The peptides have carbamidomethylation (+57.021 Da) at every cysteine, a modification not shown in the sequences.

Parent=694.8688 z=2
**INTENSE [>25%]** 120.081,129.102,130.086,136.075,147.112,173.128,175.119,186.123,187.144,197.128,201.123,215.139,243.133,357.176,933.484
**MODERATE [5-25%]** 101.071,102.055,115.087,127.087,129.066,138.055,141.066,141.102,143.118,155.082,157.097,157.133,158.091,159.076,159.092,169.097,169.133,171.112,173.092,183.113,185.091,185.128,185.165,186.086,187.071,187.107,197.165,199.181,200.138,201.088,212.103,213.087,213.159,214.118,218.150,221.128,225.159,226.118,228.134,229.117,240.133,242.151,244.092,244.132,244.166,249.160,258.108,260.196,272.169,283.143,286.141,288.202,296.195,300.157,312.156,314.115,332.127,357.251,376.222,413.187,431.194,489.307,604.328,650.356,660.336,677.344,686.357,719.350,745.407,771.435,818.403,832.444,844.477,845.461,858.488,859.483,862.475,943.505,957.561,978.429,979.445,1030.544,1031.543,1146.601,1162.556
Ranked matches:
1. LENVTIN[Deamidated]DLGTAK (confidence 99%)
Mass error: +2.6 ppm; Intensity explained: 30%; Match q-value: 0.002; Measured neutral mass: 1387.723 Da; Residues whose order the peaks leave open: L1-E2, G10-T11
Explained peaks: 129.102 = y1-H2O, 215.139 = a2, 147.112 = y1, 201.123 = y2-NH3, 933.484 = y9, 243.133 = b2, 357.176 = b3, 130.086 = y1-NH3, 102.055 = Imm-E, 719.350 = y7, 832.444 = y8, 1146.601 = y11, 218.150 = y2, 200.138 = y2-H2O, 604.328 = y6, 489.307 = y5, 376.222 = y4, 286.141 = int(DLG), 686.357 = precursor-NH3++

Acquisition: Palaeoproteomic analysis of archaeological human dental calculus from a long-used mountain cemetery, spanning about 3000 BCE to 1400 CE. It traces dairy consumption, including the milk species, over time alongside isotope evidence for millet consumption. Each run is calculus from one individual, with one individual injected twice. Sample details: organism: Homo sapiens; material: dental calculus; extract: EDTA demineralization, FASP tryptic digest. Peptides were produced with trypsin as the protease. Analysis was carried out on Q Exactive HF.